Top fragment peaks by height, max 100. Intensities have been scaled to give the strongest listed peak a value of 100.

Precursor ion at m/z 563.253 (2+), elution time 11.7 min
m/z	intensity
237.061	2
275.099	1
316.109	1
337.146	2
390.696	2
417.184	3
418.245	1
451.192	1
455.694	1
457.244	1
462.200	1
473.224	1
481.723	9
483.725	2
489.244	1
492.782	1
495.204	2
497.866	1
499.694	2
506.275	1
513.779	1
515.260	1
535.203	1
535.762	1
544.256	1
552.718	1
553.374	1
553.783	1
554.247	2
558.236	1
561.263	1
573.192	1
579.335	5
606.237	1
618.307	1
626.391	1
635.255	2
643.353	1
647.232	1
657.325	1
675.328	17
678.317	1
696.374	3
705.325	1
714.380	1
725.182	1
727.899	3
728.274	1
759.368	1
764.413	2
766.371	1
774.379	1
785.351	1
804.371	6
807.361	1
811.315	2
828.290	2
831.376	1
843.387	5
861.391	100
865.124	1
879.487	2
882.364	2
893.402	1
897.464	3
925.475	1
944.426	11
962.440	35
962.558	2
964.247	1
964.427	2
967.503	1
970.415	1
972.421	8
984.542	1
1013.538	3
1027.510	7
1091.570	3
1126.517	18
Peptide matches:
  YTGEEEELR (near certain)
Mods: none; Chemical formula: C47H72N12O20; Calculated monoisotopic mass: 1124.4986 Da; Backbone bonds with an ion: 4 of 8; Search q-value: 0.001; Protein match: Pre-mRNA-processing protein 45 (PDIGIT_LOCUS6254, A0A9W4XUD3); Residues: 15-23; Taxon: Periconia digitata; Neutral mass: 1124.491 Da; Order taken from the database: E5-R9
Annotation: y7 = 861.39 | y8 = 962.44 | y5 = 675.33 | y8-H2O = 944.43 | y8²⁺ = 481.72 | y6 = 804.37 | y7-H2O = 843.39 | prec-H2O²⁺ = 554.25

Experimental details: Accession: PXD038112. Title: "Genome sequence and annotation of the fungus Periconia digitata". Sampled organism(s): Periconia digitata. Conditions of this sample: strain: Y3 (CNCM I-4278); material: mycelium. Enzyme used for proteolysis: trypsin. Instrument for these spectra: timsTOF Pro.